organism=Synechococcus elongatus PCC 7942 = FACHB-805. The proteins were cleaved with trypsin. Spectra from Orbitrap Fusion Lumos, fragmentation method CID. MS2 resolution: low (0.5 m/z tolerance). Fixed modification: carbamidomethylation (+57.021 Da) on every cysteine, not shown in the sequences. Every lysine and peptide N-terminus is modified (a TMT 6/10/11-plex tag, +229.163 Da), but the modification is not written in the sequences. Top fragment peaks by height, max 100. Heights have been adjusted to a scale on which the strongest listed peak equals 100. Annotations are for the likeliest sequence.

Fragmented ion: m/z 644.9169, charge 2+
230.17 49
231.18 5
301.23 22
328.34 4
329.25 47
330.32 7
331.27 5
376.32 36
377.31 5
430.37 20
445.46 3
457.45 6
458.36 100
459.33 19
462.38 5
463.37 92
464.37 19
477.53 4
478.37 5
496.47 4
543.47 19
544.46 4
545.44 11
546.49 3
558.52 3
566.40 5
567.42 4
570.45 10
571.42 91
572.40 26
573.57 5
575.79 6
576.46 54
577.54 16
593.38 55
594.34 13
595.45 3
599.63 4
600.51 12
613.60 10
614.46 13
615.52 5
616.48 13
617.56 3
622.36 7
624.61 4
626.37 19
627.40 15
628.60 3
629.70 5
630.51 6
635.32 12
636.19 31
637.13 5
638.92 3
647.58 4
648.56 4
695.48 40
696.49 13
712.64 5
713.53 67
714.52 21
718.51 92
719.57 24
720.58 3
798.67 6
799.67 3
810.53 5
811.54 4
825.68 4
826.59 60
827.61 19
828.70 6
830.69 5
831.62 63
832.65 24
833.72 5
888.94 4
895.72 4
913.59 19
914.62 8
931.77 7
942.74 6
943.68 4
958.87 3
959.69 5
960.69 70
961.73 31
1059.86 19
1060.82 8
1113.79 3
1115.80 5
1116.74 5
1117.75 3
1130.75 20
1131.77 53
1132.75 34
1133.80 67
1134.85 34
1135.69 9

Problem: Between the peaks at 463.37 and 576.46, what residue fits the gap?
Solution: Observed 113.09, residue mass 113.08, matched to leucine or isoleucine (L/I).

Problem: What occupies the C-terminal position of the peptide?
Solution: Lysine, K.

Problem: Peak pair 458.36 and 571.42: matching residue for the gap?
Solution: A residue mass of 113.08, that of leucine or isoleucine (L/I), matches the observed gap of 113.06.

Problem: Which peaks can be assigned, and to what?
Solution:
376.32: y1
463.37: y2
576.46: y3
647.58: y4
718.51: y5
831.62: y6
960.69: y7
329.25: b1
458.36: b2
571.42: b3
713.53: b5
826.59: b6
913.59: b7
558.52: y3-18
630.51: y4-17
942.74: y7-18
695.48: b5-18
301.23: a1
430.37: a2
543.47: a3
614.46: a4
636.19: parent-18(2+)
377.31: y1 iso1
459.33: b2 iso1
464.37: y2 iso1
572.40: b3 iso1
577.54: y3 iso1
696.49: b5-18 iso1
714.52: b5 iso1
719.57: y5 iso1
827.61: b6 iso1
832.65: y6 iso1
914.62: b7 iso1
961.73: y7 iso1

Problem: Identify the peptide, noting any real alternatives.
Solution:
1. VEIAAISK (confident, 99%)

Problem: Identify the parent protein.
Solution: Phycobilisome rod linker polypeptide (Synpcc7942_1050, Q31PD9), residues 240 to 247; the same sequence is also encoded elsewhere (other genes: 1).